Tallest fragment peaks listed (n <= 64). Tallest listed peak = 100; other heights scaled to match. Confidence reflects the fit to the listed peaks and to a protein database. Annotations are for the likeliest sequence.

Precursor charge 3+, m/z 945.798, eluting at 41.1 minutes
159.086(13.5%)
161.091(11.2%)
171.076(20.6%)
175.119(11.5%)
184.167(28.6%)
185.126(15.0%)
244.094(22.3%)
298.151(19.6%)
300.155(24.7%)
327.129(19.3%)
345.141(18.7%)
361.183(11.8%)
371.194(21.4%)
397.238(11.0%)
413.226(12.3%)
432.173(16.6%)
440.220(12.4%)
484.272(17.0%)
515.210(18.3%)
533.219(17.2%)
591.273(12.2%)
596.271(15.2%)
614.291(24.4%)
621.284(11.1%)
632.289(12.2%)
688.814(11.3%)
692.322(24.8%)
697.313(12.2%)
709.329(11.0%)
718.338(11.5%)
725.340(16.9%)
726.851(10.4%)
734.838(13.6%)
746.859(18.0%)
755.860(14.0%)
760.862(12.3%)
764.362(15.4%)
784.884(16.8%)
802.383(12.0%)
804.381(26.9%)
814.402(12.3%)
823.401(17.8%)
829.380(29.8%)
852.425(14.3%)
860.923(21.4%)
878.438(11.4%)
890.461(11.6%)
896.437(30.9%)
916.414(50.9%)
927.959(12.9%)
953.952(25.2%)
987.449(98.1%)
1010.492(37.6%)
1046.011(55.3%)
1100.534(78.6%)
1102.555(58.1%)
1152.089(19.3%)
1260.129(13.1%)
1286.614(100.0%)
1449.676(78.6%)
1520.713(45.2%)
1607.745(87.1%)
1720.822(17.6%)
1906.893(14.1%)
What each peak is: 175.119 [y1 +R], 361.183 [y2 +E[+57.0215]], 591.273 [y4 +TE], 692.322 [y5 +T], 829.380 [y6 +H], 916.414 [y7 +S], 987.449 [y8 +A], 1100.534 [y9 +I], 1286.614 [y10 +W], 1449.676 [y11 +Y], 725.340 [y11^2], 1520.713 [y12 +A], 760.862 [y12^2], 1607.745 [y13 +S], 804.381 [y13^2], 1720.822 [y14 +L], 860.923 [y14^2], 896.437 [y15^2 +A], 1906.893 [y16 +D], 953.952 [y16^2], 1010.492 [y17^2 +L], 1046.011 [y18^2 +A], 1102.555 [y19^2 +I], 1152.089 [y20^2 +V], 1260.129 [y22^2 +DT], 432.173 [b4], 533.219 [b5 +T], 632.289 [b6 +V], 171.076 [b2-H2O], 515.210 [b5-H2O], 161.091 [a2], 244.094 [int. QD], 300.155 [int. ALD], 327.129 [int. TQD-H2O], 345.141 [int. TQD], 371.194 [int. ALDA]
Best candidate: STQDTVIALDALSAYWIASHTTEE[+57.0215]R - 0.85
PTMs: carbamidomethylation on E24 | Intensity explained: 74% | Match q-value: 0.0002 | Precursor neutral mass: 2834.372 Da

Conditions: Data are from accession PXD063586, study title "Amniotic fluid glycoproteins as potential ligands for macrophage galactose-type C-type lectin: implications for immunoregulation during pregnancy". Organism of origin: Homo sapiens. The study tests whether human amniotic fluid glycoproteins bind the macrophage galactose-type C-type lectin (MGL, CLEC10A), a possible immunoregulatory route during pregnancy. Amniotic fluid proteins were isolated by MGL pull-down and by the GalNAc-binding lectins WFL and VVL, and identified by LC-MS/MS. MGL-isolated proteins were also separated by gel into fractions. Proteins were subjected to digestion with trypsin. The peptides were measured on Orbitrap Exploris 480.